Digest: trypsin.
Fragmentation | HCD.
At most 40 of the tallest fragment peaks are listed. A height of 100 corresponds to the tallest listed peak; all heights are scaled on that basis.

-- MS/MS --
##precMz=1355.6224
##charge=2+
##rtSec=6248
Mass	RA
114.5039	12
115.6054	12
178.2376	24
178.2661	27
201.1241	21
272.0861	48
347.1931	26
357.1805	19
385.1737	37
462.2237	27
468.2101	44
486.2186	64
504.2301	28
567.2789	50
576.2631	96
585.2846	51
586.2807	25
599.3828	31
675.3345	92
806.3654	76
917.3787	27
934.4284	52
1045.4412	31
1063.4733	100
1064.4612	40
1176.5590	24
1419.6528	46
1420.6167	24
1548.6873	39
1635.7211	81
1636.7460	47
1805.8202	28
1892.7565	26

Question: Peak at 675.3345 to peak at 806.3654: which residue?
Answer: The step is 131.0309; methionine (M) has residue mass 131.0405 and matches it.

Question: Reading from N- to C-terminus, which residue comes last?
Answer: K = lysine.

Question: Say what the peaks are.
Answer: 201.1241 is SI internal; 272.0861 is b3-H2O; 347.1931 is y3; 357.1805 is NEI internal; 385.1737 is b4-H2O; 462.2237 is y4; 486.2186 is b5-H2O; 504.2301 is b5; 576.2631 is y5; 585.2846 is b6-H2O; 675.3345 is y6; 806.3654 is y7; 934.4284 is y8; 1063.4733 is y9; 1176.5590 is y10; 1419.6528 is y12; 1548.6873 is y13; 1635.7211 is y14; 1805.8202 is y16

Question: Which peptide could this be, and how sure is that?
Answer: DSSITVAGSSGLSENEIEQMVNDAEK
Probability correct: 0.99

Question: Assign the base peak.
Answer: m/z 1063.4733, ion y9, the last 9 residues (EQMVNDAEK), charge 1+.